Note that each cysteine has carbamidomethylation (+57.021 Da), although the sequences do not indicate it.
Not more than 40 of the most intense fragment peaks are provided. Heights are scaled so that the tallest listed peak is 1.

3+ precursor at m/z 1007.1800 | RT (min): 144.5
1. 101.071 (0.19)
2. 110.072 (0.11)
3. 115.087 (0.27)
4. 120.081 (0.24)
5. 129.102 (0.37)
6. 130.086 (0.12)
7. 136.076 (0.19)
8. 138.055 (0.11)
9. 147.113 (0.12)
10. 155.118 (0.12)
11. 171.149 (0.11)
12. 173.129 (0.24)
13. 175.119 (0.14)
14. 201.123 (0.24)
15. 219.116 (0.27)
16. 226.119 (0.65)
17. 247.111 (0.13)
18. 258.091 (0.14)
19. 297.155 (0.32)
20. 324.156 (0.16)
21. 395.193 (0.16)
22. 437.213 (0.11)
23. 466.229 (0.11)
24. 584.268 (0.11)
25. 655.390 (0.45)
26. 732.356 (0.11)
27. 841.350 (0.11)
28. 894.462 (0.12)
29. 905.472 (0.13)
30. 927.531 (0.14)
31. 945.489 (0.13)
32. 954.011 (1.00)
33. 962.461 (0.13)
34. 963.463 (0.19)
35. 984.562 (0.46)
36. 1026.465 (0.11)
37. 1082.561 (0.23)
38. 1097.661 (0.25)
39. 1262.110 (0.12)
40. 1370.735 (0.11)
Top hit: SLAPQAGTEPCPPEAAACLLGGSKPVNLGR with an M+1 precursor (prob. 0.90)
Modifications: only the fixed ones | Theoretical neutral mass: 3017.5063 Da | Cleavages seen: 10 of 29 | Organism: Homo sapiens | Precursor neutral mass: 3018.518 Da (M+1 peak) | Residues the ladder does not order: S1-L2, A3-E9, P10-C11, P13-A17, C18-L19, G22-K24, P25-G29
Peaks accounted for: 175.119 -> y1, 655.390 -> y6, 927.531 -> y9, 984.562 -> y10, 1097.661 -> y11, 1370.735 -> y13, 905.472 -> y18^2+, 954.011 -> y19^2+, 1082.561 -> y21^2+, 201.123 -> b2, 945.489 -> y19-NH3^2+, 173.129 -> a2, 226.119 -> int. PQ, 258.091 -> int. PC, 297.155 -> int. APQ, 324.156 -> int. PPE, 395.193 -> int. PPEA, 466.229 -> int. PPEAA, 584.268 -> int. PQAGTE, 101.071 -> imm. Q

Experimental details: The sample was sourced from Homo sapiens. Proteins were proteolysed with trypsin. Fragmentation mode: HCD.